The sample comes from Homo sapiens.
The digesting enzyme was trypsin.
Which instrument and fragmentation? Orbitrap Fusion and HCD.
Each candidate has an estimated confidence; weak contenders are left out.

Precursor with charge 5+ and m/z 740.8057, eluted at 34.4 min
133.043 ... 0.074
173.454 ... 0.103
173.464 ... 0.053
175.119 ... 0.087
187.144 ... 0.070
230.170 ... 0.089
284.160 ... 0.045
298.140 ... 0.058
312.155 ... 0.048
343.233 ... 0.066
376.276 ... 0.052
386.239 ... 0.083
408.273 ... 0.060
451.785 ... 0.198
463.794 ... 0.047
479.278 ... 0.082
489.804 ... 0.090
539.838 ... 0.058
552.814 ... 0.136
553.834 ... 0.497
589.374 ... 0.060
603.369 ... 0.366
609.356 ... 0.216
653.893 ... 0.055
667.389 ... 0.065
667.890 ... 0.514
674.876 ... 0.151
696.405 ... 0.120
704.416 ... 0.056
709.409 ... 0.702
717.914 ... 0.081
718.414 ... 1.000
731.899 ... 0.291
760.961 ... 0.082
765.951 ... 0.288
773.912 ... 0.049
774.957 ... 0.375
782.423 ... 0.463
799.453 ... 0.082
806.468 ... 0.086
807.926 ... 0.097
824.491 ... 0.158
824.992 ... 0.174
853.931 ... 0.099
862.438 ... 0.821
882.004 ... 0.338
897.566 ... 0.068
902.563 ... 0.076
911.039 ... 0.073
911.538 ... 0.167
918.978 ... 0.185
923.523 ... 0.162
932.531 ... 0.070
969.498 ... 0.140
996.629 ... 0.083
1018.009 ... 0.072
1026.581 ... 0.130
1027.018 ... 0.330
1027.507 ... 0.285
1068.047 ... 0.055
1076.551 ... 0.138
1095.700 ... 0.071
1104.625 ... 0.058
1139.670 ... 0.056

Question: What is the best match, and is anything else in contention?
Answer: (tmt)-VK(tmt)EYQVETIVDTLC(cam)TNMLSDK(tmt)EQLR
Confidence: 0.99
Close rivals: n/a

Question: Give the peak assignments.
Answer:
y1: 175.119
y5: 902.563
y5(2+): 451.785
y7: 1104.625
y7(2+): 552.814
y8(2+): 609.356
y9(2+): 674.876
y10(2+): 731.899
y11(2+): 782.423
y12(2+): 862.438
y13(2+): 918.978
y14(2+): 969.498
y15(2+): 1027.018
y16(2+): 1076.551
b3(2+): 408.273
b4(2+): 489.804
b5(2+): 553.834
b6(2+): 603.369
b7(2+): 667.890
b8(2+): 718.414
b9(2+): 774.957
b10(2+): 824.491
b11(2+): 882.004
b12(2+): 932.531
y11-NH3(2+): 773.912
y12-NH3(2+): 853.931
y15-H2O(2+): 1018.009
y16-NH3(2+): 1068.047
b8-H2O(2+): 709.409
b9-H2O(2+): 765.951
b12-H2O(2+): 923.523
imm(C(cam)): 133.043
tag ion: 230.170
b10(2+) M+1: 824.992

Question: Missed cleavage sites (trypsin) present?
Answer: 2 altogether: after K2 and K21.

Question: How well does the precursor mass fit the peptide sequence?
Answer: Compared with the calculated m/z (740.8039), the error amounts to +2.4 ppm.